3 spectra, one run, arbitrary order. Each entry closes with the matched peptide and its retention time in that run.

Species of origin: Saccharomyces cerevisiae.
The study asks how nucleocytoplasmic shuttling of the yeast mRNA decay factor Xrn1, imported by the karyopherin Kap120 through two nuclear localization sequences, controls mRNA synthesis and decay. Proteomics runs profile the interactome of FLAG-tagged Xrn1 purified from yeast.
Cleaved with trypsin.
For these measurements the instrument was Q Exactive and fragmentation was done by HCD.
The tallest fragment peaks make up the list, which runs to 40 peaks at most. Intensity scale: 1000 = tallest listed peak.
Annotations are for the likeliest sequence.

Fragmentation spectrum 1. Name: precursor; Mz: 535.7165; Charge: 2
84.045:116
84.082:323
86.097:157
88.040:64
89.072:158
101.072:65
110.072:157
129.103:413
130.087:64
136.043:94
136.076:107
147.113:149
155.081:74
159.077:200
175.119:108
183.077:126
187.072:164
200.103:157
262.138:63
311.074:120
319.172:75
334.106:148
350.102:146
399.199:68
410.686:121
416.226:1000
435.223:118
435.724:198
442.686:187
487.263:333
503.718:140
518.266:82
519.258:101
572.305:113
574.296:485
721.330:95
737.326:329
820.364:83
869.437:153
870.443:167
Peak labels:
  175.119 y1 +R
  319.172 y3 +GS
  416.226 y4 +P
  487.263 y5 +A
  574.296 y6 +S
  737.326 y7 +M(+31.99)
  442.686 y8^2 +M(+15.99)
  187.072 b2 +DA
  334.106 b3 +M(+15.99)
  399.199 y4-NH3
  820.364 y8-CH4SO
  410.686 y8-CH4SO^2
  88.040 a1
  159.077 a2
  503.718 prec-CH4SO^2
  155.081 int(PG)
  311.074 int(M(+15.99)M(+31.99))
Peptide: DAM(+15.99)M(+31.99)SAPGSR 90%
Elution time: 45.3 minutes

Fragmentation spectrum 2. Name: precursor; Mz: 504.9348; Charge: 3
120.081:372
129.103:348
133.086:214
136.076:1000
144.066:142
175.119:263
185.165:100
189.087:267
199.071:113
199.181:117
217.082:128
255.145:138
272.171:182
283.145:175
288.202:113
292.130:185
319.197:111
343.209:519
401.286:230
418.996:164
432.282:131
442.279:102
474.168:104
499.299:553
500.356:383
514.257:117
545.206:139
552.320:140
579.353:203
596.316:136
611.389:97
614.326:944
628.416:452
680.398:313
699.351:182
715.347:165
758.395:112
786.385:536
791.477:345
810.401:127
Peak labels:
  175.119 y1 +R
  272.171 y2 +P
  343.209 y3 +A
  442.279 y4 +V
  499.299 y5 +G
  614.326 y6 +D
  552.320 b4
  715.347 b5 +M(+31.99)
  786.385 b6 +A
  255.145 y2-NH3
  596.316 y6-H2O
  758.395 a6
  474.168 int(FYM(+31.99))
  545.206 int(FYM(+31.99)A)
  120.081 Imm-F
  136.076 Imm-Y
Peptide: KIFYM(+31.99)AIDGVAPR 90%
Elution time: 83.5 minutes

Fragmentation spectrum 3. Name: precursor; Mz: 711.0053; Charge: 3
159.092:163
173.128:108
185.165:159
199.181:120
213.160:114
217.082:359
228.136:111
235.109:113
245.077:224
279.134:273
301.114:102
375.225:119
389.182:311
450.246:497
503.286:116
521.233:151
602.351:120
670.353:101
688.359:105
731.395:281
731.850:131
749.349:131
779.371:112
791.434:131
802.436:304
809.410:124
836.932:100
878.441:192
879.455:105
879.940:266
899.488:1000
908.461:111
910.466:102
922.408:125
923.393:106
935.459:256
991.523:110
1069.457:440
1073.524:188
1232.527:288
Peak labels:
  375.225 y3 +LDK
  503.286 y4 +Q
  602.351 y5 +V
  731.395 y6 +E
  802.436 y7 +A
  899.488 y8 +P
  450.246 y8^2
  879.940 y15^2
  245.077 b2 +DE
  1069.457 b9
  1232.527 b10 +Y
  935.459 y16-NH3^2
  217.082 a2
  228.136 int(VQ)
Peptide: DEQSPIHDFYPAEVQLDK 99%
Elution time: 92.1 minutes